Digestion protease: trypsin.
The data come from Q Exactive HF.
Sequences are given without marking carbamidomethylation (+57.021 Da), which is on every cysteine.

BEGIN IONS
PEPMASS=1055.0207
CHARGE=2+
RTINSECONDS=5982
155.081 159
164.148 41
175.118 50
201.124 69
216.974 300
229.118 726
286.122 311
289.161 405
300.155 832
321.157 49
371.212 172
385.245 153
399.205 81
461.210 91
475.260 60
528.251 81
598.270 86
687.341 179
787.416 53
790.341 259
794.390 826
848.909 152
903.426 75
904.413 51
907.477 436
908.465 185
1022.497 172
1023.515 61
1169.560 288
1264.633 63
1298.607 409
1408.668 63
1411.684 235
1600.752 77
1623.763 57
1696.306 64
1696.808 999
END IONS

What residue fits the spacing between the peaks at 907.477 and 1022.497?
Measured gap 115.020 versus residue mass 115.027: a match to aspartate (D).

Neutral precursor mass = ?
2108.027 Da; that is (m/z − 1.00728) times 2.

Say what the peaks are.
m/z 175.118: y1
m/z 289.161: y2
m/z 461.210: y4
m/z 598.270: y5
m/z 794.390: y7
m/z 907.477: y8
m/z 1022.497: y9
m/z 1169.560: y10
m/z 1298.607: y11
m/z 1411.684: y12
m/z 1696.808: y15
m/z 848.909: y15^2
m/z 229.118: b2
m/z 300.155: b3
m/z 201.124: a2
m/z 155.081: int. PG
m/z 286.122: int. PGM
m/z 399.205: int. IPGM
m/z 528.251: int. PGMIE

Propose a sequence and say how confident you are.
IDAIPGMIEFDIPVHGDNR (99%)

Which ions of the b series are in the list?
b2 and b3.